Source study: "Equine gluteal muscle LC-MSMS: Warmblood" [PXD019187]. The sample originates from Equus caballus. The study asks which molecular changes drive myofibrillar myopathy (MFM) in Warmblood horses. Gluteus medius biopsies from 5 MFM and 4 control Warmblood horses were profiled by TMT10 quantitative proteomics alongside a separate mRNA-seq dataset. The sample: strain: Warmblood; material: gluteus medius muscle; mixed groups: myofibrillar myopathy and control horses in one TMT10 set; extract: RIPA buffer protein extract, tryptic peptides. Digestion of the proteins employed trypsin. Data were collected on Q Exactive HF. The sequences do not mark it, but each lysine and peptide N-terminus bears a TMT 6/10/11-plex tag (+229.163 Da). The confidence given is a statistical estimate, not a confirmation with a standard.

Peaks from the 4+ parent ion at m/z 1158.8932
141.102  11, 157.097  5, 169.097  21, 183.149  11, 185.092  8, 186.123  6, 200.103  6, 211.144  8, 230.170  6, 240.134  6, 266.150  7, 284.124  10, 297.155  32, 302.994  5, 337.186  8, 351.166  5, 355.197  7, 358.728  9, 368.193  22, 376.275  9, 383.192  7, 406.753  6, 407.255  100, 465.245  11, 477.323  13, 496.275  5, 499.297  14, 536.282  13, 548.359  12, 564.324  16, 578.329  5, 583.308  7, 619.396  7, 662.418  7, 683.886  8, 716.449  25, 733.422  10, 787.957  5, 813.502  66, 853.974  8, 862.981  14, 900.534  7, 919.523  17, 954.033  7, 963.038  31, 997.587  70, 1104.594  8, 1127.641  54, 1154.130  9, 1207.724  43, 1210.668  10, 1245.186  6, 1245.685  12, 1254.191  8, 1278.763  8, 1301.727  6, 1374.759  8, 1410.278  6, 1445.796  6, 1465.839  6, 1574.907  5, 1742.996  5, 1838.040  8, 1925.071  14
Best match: YRLPPGVDPAAVTSALSPEGVLSIQAAPAPAQAPLPSPPAATK
ID confidence: 90%
Lower-ranked matches: -
Formula: C205[13C]8H345N51[15N]2O61
Mass error: -6.4 ppm
Neutral mass: 4631.544 Da
Explained peaks:
141.102  11 [PA-CO internal], 157.097  5 [GV internal], 169.097  21 [PA internal], 183.149  11 [LP-CO internal], 185.092  8 [SP internal], 186.123  6 [?], 200.103  6 [QA internal], 211.144  8 [LP internal], 230.170  6 [intact tag], 240.134  6 [PAA internal], 266.150  7 [PAP internal], 284.124  10 [DPA internal], 297.155  32 [PAQ internal], 302.994  5 [?], 337.186  8 [APAP internal], 351.166  5 [?], 355.197  7 [?], 358.728  9 [y5++], 368.193  22 [QAAP internal], 376.275  9 [y1], 383.192  7 [VDPA internal], 406.753  6 [?], 407.255  100 [y6++], 465.245  11 [PAPAQ internal], 477.323  13 [y2], 496.275  5 [PEGVL internal], 499.297  14 [y8++], 536.282  13 [PAPAQA internal], 548.359  12 [y3], 564.324  16 [b8++], 578.329  5 [PAQAPL internal], 583.308  7 [PEGVLS internal], 619.396  7 [y4], 662.418  7 [b3], 683.886  8 [b11++], 716.449  25 [y5], 733.422  10 [b12++], 787.957  5 [y14++], 813.502  66 [y6], 853.974  8 [b15-H2O++], 862.981  14 [b15++], 900.534  7 [y7], 919.523  17 [b16++], 954.033  7 [b17-H2O++], 963.038  31 [b17++], 997.587  70 [y8], 1104.594  8 [b20++], 1127.641  54 [b8], 1154.130  9 [b21++], 1207.724  43 [y10], 1210.668  10 [b22++], 1245.186  6 [b23-H2O++], 1245.685  12 [b23-NH3++], 1254.191  8 [b23++], 1278.763  8 [y11], 1301.727  6 [b24-H2O++], 1374.759  8 [b25++], 1410.278  6 [b26++], 1445.796  6 [b27++], 1465.839  6 [b12], 1574.907  5 [y14], 1742.996  5 [y16], 1838.040  8 [b16], 1925.071  14 [b17]